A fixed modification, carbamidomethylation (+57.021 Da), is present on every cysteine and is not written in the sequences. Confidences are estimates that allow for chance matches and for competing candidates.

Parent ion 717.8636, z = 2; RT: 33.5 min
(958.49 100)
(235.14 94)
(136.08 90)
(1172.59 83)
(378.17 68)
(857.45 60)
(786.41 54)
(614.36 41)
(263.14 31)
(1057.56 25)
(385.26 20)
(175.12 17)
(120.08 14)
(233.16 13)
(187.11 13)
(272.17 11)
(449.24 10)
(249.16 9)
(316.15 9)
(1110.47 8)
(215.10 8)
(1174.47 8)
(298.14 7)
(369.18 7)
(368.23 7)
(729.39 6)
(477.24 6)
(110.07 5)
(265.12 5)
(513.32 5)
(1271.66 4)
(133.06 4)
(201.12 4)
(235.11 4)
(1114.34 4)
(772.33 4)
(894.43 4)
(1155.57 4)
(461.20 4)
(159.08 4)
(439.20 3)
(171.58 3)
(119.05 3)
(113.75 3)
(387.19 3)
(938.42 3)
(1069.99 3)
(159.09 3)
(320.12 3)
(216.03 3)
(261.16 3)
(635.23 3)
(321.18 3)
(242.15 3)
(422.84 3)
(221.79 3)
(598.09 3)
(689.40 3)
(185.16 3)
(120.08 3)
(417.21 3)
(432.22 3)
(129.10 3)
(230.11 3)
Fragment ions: 136.08: immonium Y; 175.12: y1; 187.11: internal VD-CO; 201.12: internal VT; 215.10: internal VD; 230.11: internal TQ; 235.14: a2; 263.14: b2; 298.14: internal DVT-H2O; 316.15: internal DVT; 368.23: y3-NH3; 378.17: b3; 385.26: y3; 387.19: internal DVTA; 449.24: a4; 477.24: b4; 513.32: y4; 614.36: y5; 729.39: y6; 786.41: y7; 857.45: y8; 958.49: y9; 1057.56: y10; 1155.57: y11-NH3; 1172.59: y11; 1271.66: y12
Proposed sequence: YVDVTAGDTQPLR
Match probability: 99%
Formula: C62H99N17O22
Theoretical neutral mass: 1433.7151 Da
Cleavages seen: 11 of 12
Taxon: Mycobacterium tuberculosis
Termini: one end was not made by the enzyme
Residues whose order the peaks leave open: P11-L12

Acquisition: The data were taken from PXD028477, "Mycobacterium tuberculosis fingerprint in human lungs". Species listed for the study: Homo sapiens and Mycobacterium tuberculosis H37Rv. Sample details: material: exhaled breath condensate; extract: total protein, trypsin digest. Digestion was done with trypsin. Spectra were acquired on Q Exactive HF-X.